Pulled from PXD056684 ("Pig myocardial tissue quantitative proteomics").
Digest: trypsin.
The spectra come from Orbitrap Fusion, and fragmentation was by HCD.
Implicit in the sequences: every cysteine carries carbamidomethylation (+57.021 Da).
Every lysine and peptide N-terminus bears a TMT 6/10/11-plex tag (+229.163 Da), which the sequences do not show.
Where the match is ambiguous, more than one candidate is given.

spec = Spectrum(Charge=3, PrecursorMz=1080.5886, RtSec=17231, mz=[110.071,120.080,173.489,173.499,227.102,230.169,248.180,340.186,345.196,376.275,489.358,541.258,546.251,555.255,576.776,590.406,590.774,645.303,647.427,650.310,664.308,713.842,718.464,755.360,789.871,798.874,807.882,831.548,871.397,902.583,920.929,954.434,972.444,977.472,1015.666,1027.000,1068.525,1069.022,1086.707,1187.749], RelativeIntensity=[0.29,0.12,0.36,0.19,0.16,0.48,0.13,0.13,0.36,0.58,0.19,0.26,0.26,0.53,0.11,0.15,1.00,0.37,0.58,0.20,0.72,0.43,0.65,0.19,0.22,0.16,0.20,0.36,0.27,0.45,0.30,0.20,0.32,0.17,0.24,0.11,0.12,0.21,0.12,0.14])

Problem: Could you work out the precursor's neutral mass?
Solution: Neutral mass = 3 × (m/z − 1.00728) = 3238.744 Da.

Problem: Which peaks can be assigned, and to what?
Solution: y1 at 376.275, y2 at 489.358, y3 at 590.406, y4 at 647.427, y5 at 718.464, y6 at 831.548, y7 at 902.583, y8 at 1015.666, y9 at 1086.707, y10 at 1187.749, b1 at 345.196, b4 at 645.303, b6 at 871.397, b7 at 972.444, b8^2 at 555.255, b9^2 at 590.774, b10^2 at 664.308, b11^2 at 713.842, b13^2 at 807.882, b15^2 at 920.929, b16^2 at 977.472, b17^2 at 1027.000, b7-H2O at 954.434, b8-H2O^2 at 546.251, b12-H2O^2 at 755.360, b13-H2O^2 at 798.874, b18-H2O^2 at 1068.525, b18-NH3^2 at 1069.022, internal PE at 227.102, internal PEI at 340.186, imm(H) at 110.071, imm(F) at 120.080, intact tag at 230.169

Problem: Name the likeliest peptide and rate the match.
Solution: N[+0.9840]DANPETHAFVTSPEIVTALAIAGTLK (probable, 90%); NDAN[+0.9840]PETHAFVTSPEIVTALAIAGTLK (unlikely, 5%)
Localization is not certain.

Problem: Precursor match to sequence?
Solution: The m/z should be 1080.5903 in theory, so the error is -1.6 ppm.

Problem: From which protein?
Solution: Aconitate hydratase, mitochondrial (ACO2, P16276), residues 480 to 506; number of other genes with the same peptide: 9.

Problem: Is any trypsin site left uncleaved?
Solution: There are none.